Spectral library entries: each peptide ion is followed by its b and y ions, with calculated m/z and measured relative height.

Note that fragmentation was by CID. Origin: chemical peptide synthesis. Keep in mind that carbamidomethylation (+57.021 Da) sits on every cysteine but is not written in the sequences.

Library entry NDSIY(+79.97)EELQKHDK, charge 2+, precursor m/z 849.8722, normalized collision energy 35
262.14 [4] y2
317.11 [3] b3
384.72 [1] y6^2
399.20 [20] y3
430.19 [2] b4
527.29 [16] y4
635.28 [9] y9^2
655.35 [12] y5
673.22 [7] b5
691.82 [8] y10^2
719.31 [2] b11^2
735.34 [100] y11^2
768.44 [37] y6
776.82 [41] b12^2
792.85 [34] y12^2
802.27 [5] b6
897.48 [13] y7
931.31 [6] b7
1026.52 [20] y8
1044.39 [7] b8
1172.45 [8] b9
1269.55 [26] y9
1300.55 [3] b10
1382.64 [4] y10
1469.67 [2] y11
1552.63 [4] b12

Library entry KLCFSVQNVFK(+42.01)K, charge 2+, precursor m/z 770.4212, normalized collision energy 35
242.19 [5] b2
317.22 [41] y2
402.22 [10] b3
403.23 [7] y6^2
432.23 [1] b7^2
464.29 [57] y3
489.25 [5] b8^2
496.28 [4] y8^2
538.78 [5] b9^2
549.29 [16] b4
563.36 [27] y4
569.82 [4] y9^2
612.32 [10] b10^2
636.32 [24] b5
649.83 [16] y10^2
677.40 [51] y5
697.37 [28] b11^2
706.37 [56] y11^2
735.39 [62] b6
805.46 [45] y6
863.44 [22] b7
904.53 [41] y7
977.49 [19] b8
991.56 [80] y8
1076.56 [62] b9
1138.63 [73] y9
1223.62 [74] b10
1298.66 [100] y10
1393.73 [81] b11
1411.74 [50] y11

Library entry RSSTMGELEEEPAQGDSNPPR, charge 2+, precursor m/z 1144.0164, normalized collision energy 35
369.22 [10] y3
432.22 [1] b4
483.27 [5] y4
563.26 [4] b5
570.30 [100] y5
620.28 [2] b6
625.27 [1] b11^2
685.33 [6] y6
709.32 [3] b13^2
713.32 [2] y13^2
742.35 [7] y7
749.32 [14] b7
769.86 [2] y14^2
773.35 [2] b14^2
801.86 [1] b15^2
834.38 [3] y15^2
859.37 [1] b16^2
862.41 [5] b8
870.41 [4] y8
902.89 [2] b17^2
928.41 [2] y17^2
941.44 [6] y9
959.91 [1] b18^2
978.93 [5] y18^2
991.45 [31] b9
1008.43 [3] b19^2
1022.45 [5] y19^2
1038.50 [82] y10
1056.96 [2] b20^2
1065.97 [2] y20^2
1120.49 [34] b10
1167.54 [24] y11
1249.54 [61] b11
1296.58 [21] y12
1417.63 [4] b13
1425.62 [6] y13
1538.71 [16] y14
1545.68 [7] b14
1602.71 [2] b15
1667.75 [1] y15
1717.73 [70] b16
1724.77 [3] y16
1804.77 [2] b17
1918.81 [16] b18
1956.86 [1] y18

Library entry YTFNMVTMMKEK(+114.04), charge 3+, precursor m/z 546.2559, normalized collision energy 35
261.16 [8] y1
265.12 [18] b2
325.17 [6] y4^2
390.20 [19] y2
412.19 [2] b3
441.21 [31] y6^2
490.75 [6] y7^2
518.29 [30] y3
526.23 [9] b4
556.27 [2] y8^2
613.29 [9] y9^2
649.33 [43] y4
657.27 [24] b5
686.82 [100] y10^2
688.81 [8] b11^2
737.35 [16] y11^2
756.34 [10] b6
780.37 [22] y5
857.39 [5] b7
881.42 [37] y6
980.49 [2] y7
988.43 [3] b8

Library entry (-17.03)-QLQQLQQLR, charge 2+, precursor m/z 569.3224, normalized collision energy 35
175.12 [12] y1
225.12 [12] b2
288.20 [34] y2
329.21 [2] y5^2
353.18 [35] b3
393.24 [8] y6^2
416.26 [66] y3
457.26 [50] y7^2
481.24 [55] b4
513.81 [13] y8^2
544.32 [93] y4
594.32 [100] b5
657.40 [33] y5
722.38 [31] b6
785.46 [44] y6
850.44 [26] b7
913.52 [5] y7
963.53 [54] b8

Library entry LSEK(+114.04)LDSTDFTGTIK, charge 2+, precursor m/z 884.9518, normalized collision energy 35
260.20 [2] y2
330.17 [1] b3
361.24 [1] y3
418.27 [10] y4
441.73 [3] y8^2
485.25 [6] y9^2
519.31 [11] y5
542.76 [1] y10^2
552.26 [1] b9^2
572.30 [21] b4
599.30 [4] y11^2
625.80 [2] b10^2
666.38 [26] y6
676.32 [2] b11^2
685.39 [38] b5
704.83 [3] b12^2
720.37 [31] y12^2
755.36 [4] b13^2
781.41 [21] y7
784.89 [22] y13^2
800.41 [31] b6
811.90 [3] b14^2
828.41 [38] y14^2
887.45 [1] b7
969.49 [51] y9
988.49 [8] b8
1084.52 [100] y10
1103.52 [10] b9
1197.60 [68] y11
1250.59 [7] b10
1351.64 [6] b11
1408.66 [3] b12
1439.74 [4] y12
1509.71 [5] b13
1622.79 [6] b14

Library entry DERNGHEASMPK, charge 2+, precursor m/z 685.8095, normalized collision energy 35
244.17 [17] y2
245.08 [1] b2
355.15 [1] b6^2
401.18 [2] b3
455.19 [2] b8^2
462.24 [3] y4
498.71 [8] b9^2
515.22 [3] b4
533.28 [7] y5
564.23 [17] b10^2
572.24 [6] b5
612.76 [9] b11^2
628.30 [100] y11^2
662.32 [8] y6
709.30 [6] b6
799.38 [1] y7
838.34 [7] b7
856.40 [5] y8
909.38 [6] b8
970.44 [1] y9
996.41 [5] b9
1127.45 [41] b10

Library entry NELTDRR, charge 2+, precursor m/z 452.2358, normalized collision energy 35
175.12 [16] y1
244.09 [16] b2
331.22 [100] y2
357.18 [23] b3
395.21 [5] y6^2
446.25 [1] y3
458.22 [3] b4
547.29 [2] y4
573.25 [25] b5
660.38 [3] y5
729.35 [6] b6

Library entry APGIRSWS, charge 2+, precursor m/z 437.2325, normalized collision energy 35
169.10 [5] b2
339.20 [2] b4
353.19 [4] y6^2
384.71 [19] b7^2
401.71 [100] y7^2
495.30 [2] b5
535.26 [8] y4
582.34 [1] b6
648.35 [2] y5
705.37 [28] y6
768.42 [5] b7
802.42 [2] y7

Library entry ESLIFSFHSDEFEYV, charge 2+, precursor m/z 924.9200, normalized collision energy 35
281.15 [12] y2
330.17 [4] b3
410.19 [3] y3
443.25 [4] b4
524.76 [7] b9^2
557.26 [6] y4
582.27 [1] b10^2
590.32 [4] b5
646.79 [3] b11^2
677.35 [4] b6
703.80 [4] y11^2
720.33 [10] b12^2
760.34 [3] y12^2
784.85 [61] b13^2
801.33 [16] y6
816.88 [6] y13^2
824.42 [3] b7
860.40 [6] y14^2
866.38 [100] b14^2
888.36 [6] y7
961.48 [4] b8
1025.42 [4] y8
1163.54 [9] b10
1172.49 [4] y9
1259.52 [12] y10
1292.58 [20] b11
1406.59 [20] y11
1439.65 [26] b12
1519.67 [3] y12
1568.69 [49] b13

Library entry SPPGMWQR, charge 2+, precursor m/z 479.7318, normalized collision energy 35
175.12 [2] y1
185.09 [19] b2
282.14 [4] b3
303.18 [2] y2
339.17 [2] b4
387.69 [77] y6^2
436.22 [21] y7^2
470.21 [51] b5
489.26 [6] y3
620.30 [3] y4
656.29 [1] b6
677.32 [11] y5
774.37 [100] y6
784.34 [2] b7

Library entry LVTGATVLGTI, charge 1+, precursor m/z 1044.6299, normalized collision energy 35
403.26 [7] y4
442.27 [5] b5
502.32 [7] y5
543.31 [21] b6
603.37 [7] y6
642.38 [93] b7
674.41 [2] y7
731.43 [7] y8
755.47 [100] b8
812.49 [52] b9
832.48 [26] y9
913.54 [71] b10

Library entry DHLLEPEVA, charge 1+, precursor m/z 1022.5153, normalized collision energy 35
366.18 [18] b3
415.22 [6] y4
479.26 [13] b4
544.26 [3] y5
608.30 [100] b5
657.35 [2] y6
705.36 [2] b6
770.43 [3] y7
834.40 [10] b7
907.49 [9] y8
933.47 [69] b8

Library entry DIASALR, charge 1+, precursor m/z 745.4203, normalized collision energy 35
300.16 [2] b3
359.24 [2] y3
387.19 [1] b4
446.27 [2] y4
458.22 [5] b5
517.31 [4] y5
571.31 [3] b6
630.39 [100] y6